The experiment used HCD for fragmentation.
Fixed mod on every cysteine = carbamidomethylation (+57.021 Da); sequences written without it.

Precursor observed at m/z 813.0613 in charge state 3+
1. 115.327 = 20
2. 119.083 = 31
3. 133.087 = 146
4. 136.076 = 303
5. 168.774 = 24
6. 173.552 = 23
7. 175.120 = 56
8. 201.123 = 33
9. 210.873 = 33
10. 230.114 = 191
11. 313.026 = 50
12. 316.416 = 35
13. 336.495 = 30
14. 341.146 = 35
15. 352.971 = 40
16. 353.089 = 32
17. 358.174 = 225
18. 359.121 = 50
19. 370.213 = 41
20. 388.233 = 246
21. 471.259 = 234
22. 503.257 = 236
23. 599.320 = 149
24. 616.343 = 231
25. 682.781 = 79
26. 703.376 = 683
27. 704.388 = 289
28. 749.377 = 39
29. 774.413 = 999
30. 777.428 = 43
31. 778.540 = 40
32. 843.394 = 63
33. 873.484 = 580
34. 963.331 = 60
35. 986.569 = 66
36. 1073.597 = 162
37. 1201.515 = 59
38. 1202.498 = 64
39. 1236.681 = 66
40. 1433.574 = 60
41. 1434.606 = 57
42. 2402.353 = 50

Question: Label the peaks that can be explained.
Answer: y1 175.120; y3 388.233; y4 503.257; y5 616.343; y6 703.376; y7 774.413; y8 873.484; y9 986.569; y10 1073.597; y11 1236.681; b2 230.114; b3 358.174; b4 471.259; b5 599.320; b7 843.394; b10 1201.515; b3-NH3 341.146; b12-H2O 1433.574; internal SL 201.123; internal DDQ 359.121; internal QQI 370.213; immonium Y 136.076

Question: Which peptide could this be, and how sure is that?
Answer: TQQIQDEDDQYSLVASLDNVR
Conf.: 0.99

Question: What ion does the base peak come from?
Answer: The peak at m/z 774.413 is y7: the last 7 residues (ASLDNVR), charge 1+.

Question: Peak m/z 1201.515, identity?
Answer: The ion observed at m/z 1201.515 is b10. It represents the first 10 residues (TQQIQDEDDQ), charge 1+.

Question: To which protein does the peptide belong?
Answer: Cell cycle checkpoint protein RAD1 (RAD1, O60671), residues 5 to 25.